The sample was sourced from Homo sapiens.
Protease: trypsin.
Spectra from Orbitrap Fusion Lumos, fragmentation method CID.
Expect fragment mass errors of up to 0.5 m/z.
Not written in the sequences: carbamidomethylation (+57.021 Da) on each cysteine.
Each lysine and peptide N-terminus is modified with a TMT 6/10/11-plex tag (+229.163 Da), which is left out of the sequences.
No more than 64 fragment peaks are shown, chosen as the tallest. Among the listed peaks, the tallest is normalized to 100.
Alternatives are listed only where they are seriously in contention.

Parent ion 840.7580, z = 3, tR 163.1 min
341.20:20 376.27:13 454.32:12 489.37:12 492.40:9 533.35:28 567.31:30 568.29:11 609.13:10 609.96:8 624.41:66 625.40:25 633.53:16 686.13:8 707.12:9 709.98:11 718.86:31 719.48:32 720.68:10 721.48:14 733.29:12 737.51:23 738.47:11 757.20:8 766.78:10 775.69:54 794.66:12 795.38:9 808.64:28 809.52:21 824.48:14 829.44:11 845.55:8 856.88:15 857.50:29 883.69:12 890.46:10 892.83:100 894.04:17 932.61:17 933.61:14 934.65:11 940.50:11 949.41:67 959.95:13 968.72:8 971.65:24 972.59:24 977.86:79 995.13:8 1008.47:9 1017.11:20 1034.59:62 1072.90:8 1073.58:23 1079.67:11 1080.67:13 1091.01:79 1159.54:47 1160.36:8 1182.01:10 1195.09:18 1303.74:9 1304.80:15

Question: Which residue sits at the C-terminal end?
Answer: Asparagine, i.e. N.

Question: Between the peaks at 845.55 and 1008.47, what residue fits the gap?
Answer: That is a gap of 162.92, so it matches tyrosine (Y) (residue mass 163.06).

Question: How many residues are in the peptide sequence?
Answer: Length: 23 residues.

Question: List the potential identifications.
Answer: DTSPGSAYQEGGGLYALGLIHAN
Conf.: firm, 99%

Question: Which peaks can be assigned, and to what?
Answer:
341.20	y3
454.32	y4
533.35	b3
567.31	y5
568.29	y5 isotope
624.41	y6
625.40	y6 isotope
709.98	b13-H2O 2+
718.86	b13 2+
737.51	y7
738.47	y7 isotope
757.20	y15 2+
775.69	b14 2+
808.64	y8
845.55	b7
856.88	b15 2+
883.69	b16-H2O 2+
892.83	b16 2+
949.41	b17 2+
968.72	b18-H2O 2+
971.65	y9
977.86	b18 2+
1008.47	b8
1091.01	b20 2+
1159.54	b21 2+

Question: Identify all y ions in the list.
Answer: y3, y4, y5, y6, y7, y8, y9 and y15.

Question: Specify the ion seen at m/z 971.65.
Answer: Peak at m/z 971.65, assigned y9: the last 9 residues (YALGLIHAN), charge 1+.

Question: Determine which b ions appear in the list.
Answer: b3, b7, b8, b13, b14, b15, b16, b17, b18, b20 and b21.

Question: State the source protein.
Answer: 26S proteasome non-ATPase regulatory subunit 1 (PSMD1, Q99460), residues 430 to 452.